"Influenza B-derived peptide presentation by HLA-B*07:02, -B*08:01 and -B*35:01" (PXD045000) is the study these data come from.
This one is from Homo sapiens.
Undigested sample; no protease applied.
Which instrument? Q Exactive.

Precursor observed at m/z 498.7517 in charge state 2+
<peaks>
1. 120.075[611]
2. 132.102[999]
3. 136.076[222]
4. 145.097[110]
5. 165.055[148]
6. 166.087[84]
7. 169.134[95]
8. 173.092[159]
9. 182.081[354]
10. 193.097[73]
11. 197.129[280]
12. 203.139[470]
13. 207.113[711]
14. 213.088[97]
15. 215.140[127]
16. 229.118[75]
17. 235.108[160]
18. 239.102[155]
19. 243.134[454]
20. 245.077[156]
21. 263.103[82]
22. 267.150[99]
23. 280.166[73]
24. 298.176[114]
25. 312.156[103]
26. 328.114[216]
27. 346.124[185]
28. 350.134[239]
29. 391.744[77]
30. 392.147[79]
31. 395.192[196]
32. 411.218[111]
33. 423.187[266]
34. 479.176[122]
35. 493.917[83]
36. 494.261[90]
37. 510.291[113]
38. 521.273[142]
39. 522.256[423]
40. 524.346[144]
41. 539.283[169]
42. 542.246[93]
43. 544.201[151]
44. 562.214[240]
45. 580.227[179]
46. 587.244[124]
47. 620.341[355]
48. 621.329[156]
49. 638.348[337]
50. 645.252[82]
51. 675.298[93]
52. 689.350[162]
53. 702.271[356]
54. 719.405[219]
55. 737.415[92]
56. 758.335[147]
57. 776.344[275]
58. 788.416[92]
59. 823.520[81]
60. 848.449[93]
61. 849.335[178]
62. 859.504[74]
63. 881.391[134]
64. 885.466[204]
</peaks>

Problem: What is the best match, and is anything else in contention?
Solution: SFDETLTAL 0.99

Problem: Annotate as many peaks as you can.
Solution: y1 (132.102), y2 (203.139), b2 (235.108), b3 (350.134), b4 (479.176), b5 (580.227), b5-18 (562.214), b6-18 (675.298), b7-18 (776.344), a2 (207.113), int DET-18 (328.114), int DET (346.124), int FDE (392.147)